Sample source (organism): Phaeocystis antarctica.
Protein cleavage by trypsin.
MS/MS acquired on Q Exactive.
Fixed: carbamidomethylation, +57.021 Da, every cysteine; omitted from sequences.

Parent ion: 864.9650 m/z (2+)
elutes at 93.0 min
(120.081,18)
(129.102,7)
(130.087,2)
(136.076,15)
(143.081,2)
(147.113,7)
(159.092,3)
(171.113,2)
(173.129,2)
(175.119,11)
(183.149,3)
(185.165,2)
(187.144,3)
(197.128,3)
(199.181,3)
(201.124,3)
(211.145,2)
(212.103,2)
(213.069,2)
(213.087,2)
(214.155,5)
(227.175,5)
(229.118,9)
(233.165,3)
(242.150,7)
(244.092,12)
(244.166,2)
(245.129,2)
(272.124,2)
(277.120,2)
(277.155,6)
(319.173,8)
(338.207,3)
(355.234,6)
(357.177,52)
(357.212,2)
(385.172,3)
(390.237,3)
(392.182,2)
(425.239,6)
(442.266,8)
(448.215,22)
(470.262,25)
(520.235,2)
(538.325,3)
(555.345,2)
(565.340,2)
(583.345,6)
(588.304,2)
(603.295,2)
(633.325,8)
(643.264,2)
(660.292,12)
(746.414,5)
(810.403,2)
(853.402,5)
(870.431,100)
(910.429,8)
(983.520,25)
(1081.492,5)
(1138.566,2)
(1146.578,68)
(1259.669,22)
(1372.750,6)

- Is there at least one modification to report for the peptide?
  No modifications to list.

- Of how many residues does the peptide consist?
  Residue count: 15.

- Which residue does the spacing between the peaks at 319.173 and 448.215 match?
  The peaks are 129.042 apart, matching glutamate (E) with residue mass 129.043.

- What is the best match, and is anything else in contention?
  {"LDQLIYIPLPDEGSR": 0.99}

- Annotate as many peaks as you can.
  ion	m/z
imm. Y	136.076
y1	175.119
int(IP-CO)	183.149
int(LI-CO)	199.181
a2	201.124
int(IP)	211.145
int(PD)	213.087
int(QL-CO)	214.155
int(LI)	227.175
b2	229.118
int(QL)	242.150
int(DQ)	244.092
int(IY)	277.155
y3	319.173
int(QLI)	355.234
b3	357.177
int(LIY)	390.237
a4	442.266
y4	448.215
b4	470.262
b5-H2O	565.340
b5	583.345
y6-NH3	643.264
y6	660.292
b6	746.414
y8-NH3	853.402
y8	870.431
y9	983.520
y10	1146.578
y11	1259.669
y12	1372.750

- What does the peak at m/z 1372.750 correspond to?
  The peak at m/z 1372.750 is the ion y12, which here means the last 12 residues (LIYIPLPDEGSR), charge 1+.

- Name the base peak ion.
  That peak, m/z 870.431, is y8: the last 8 residues (PLPDEGSR), charge 1+.

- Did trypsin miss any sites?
  The peptide contains none.